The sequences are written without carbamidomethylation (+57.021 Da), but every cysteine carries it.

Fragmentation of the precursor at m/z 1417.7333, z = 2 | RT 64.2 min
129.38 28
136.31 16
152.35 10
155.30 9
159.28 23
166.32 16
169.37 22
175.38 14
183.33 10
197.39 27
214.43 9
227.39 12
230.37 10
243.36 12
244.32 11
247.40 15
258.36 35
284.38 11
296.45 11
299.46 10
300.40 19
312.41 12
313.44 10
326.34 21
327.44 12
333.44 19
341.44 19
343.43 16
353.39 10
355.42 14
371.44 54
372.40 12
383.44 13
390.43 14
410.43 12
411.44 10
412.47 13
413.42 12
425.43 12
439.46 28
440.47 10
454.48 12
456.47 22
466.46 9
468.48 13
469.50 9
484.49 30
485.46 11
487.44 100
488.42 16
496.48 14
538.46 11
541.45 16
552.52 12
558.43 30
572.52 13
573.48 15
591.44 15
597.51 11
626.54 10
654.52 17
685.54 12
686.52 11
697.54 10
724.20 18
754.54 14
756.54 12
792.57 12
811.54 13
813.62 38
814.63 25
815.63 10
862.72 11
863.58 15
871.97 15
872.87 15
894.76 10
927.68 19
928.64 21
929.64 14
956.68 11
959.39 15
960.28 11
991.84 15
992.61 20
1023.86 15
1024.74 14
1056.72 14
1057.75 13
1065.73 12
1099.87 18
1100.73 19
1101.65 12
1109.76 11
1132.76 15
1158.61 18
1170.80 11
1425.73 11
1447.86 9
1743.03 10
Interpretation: AGELLLGVGIPVEQHYGPMSEVAPGWK
Confidence: near certain
Monoisotopic mass: 2833.4473 Da | Precursor error: +1.7 ppm | Share of listed intensity explained: 33% | Backbone bonds with an ion: 11 of 26 | Organism: Escherichia coli | Observed mass: 2833.452 Da
Peak annotations: 129.38 = b2 or y1-H2O | 136.31 = imm. Y | 159.28 = imm. W | 230.37 = a3 | 258.36 = b3 | 333.44 = y2 | 343.43 = a4 | 353.39 = b4-H2O | 371.44 = b4 | 390.43 = y3 | 456.47 = a5 | 466.46 = b5-H2O | 484.49 = b5 | 485.46 = b5 isotope | 487.44 = y4 | 488.42 = y4 isotope | 541.45 = y5-NH3 | 558.43 = y5 | 597.51 = b6 | 626.54 = a7 | 654.52 = b7 | 792.57 = b9-H2O | 956.68 = y17 2+ | 1158.61 = y11

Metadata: The specimen is from Escherichia coli. Experimental condition: material: cell pellet; medium: Mueller-Hinton II broth; time: overnight culture. The proteins underwent trypsin digestion. Instrument used: Orbitrap Fusion Lumos. Fragmentation used: HCD. Fragment masses are of low resolution, good to about 0.5 m/z.